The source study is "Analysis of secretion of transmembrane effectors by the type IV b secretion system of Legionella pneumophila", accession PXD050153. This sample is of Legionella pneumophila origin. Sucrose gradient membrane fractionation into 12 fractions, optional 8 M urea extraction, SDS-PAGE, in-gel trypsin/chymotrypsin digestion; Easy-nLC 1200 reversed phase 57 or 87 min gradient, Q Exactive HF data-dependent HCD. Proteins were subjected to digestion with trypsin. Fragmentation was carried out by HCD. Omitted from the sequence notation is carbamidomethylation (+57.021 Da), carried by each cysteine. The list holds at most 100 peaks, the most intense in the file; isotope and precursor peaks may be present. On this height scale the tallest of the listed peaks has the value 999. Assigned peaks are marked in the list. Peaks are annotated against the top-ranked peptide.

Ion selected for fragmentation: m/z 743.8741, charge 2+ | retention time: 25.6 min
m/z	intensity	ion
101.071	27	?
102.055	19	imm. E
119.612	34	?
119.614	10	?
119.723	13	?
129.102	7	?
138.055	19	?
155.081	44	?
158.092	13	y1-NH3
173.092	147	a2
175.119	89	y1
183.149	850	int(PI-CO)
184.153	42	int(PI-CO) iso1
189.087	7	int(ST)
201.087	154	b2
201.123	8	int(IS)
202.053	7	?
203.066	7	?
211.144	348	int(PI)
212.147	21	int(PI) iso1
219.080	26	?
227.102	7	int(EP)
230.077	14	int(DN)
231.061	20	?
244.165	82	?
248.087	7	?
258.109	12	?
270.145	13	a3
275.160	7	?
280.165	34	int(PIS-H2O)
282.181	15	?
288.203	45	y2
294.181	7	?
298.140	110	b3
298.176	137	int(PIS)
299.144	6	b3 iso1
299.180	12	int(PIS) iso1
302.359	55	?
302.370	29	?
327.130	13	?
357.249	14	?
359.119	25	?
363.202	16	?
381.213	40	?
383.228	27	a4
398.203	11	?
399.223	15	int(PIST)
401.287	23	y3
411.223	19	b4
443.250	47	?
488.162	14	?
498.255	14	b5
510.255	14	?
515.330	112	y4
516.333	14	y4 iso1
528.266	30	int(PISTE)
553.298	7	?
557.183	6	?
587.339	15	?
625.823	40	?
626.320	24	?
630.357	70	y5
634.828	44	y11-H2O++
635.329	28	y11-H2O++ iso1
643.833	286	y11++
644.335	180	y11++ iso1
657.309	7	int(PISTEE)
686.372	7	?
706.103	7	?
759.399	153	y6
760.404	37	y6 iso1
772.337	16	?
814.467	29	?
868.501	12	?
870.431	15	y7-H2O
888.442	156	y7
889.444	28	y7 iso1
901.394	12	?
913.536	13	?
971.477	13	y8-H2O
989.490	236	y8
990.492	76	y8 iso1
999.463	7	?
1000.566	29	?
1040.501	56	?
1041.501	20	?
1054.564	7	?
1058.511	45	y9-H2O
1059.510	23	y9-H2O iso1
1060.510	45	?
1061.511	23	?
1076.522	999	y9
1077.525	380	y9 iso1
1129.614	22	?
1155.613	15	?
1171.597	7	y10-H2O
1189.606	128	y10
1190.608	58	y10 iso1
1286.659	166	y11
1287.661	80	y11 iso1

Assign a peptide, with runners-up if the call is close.
AEPISTEEDNLIR
P(correct): 99%
Likely co-fragmented peptide: DDQESVNIETIPK, charge 2, m/z 744.37; its peaks: 231.06 (b2), 244.17 (y2), 357.25 (y3), 359.12 (b3), 488.16 (b4), 587.34 (y5), 814.47 (y7), 901.39 (b8), 913.54 (y8), 1000.57 (y9), 1129.61 (y10)